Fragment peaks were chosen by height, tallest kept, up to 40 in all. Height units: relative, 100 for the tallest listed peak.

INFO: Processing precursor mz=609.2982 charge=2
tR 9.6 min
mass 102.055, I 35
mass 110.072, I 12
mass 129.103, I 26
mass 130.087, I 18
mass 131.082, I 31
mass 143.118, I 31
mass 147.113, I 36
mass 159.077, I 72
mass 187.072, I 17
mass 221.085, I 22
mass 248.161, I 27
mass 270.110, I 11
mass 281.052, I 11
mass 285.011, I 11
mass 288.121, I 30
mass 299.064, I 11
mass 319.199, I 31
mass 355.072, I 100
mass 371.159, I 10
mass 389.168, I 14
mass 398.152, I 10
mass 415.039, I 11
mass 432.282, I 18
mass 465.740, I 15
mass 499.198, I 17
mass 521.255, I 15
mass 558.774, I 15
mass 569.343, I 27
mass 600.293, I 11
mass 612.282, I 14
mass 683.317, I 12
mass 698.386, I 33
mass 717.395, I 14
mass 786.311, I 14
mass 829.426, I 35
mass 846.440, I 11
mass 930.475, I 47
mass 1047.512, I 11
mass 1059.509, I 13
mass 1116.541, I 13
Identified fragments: 102.06 -> imm E | 110.07 -> imm H | 129.10 -> y(1)-H2O | 130.09 -> y(1)-NH3 | 131.08 -> a(2) | 147.11 -> y(1) | 159.08 -> b(2) | 187.07 -> int GE | 248.16 -> y(2) | 270.11 -> b(3)-H2O | 288.12 -> b(3) | 319.20 -> y(3) | 371.16 -> b(4)-H2O | 389.17 -> b(4) | 398.15 -> int MEH | 432.28 -> y(4) | 465.74 -> y(8)^2 | 499.20 -> int TMEH | 521.26 -> y(9)-H2O^2 | 558.77 -> y(10)^2 | 569.34 -> y(5) | 600.29 -> prec-H2O^2 | 698.39 -> y(6) | 786.31 -> b(7) | 829.43 -> y(7) | 930.48 -> y(8) | 1059.51 -> y(9) | 1116.54 -> y(10)
First choice: TGETMEHIATK
Assignment confidence: confident, 99%
Formula: C50H84N14O19S
Precursor error: +5.0 ppm
Observed mass: 1216.582 Da
Order taken from the database: none

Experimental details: Organism of origin: Saccharomyces cerevisiae. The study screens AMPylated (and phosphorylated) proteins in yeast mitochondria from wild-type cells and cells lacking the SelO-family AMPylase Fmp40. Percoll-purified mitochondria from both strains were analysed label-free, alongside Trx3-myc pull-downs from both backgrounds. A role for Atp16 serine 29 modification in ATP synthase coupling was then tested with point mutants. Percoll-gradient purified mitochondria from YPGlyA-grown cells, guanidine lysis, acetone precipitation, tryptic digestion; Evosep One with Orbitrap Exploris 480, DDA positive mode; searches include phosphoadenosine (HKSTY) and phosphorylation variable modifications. Recorded for this sample: material: mitochondria; genotype: fmp40 deletion; method: Orbitrap Exploris 480, DDA positive mode. Digestion was done with trypsin. MS2 fragmentation method: HCD.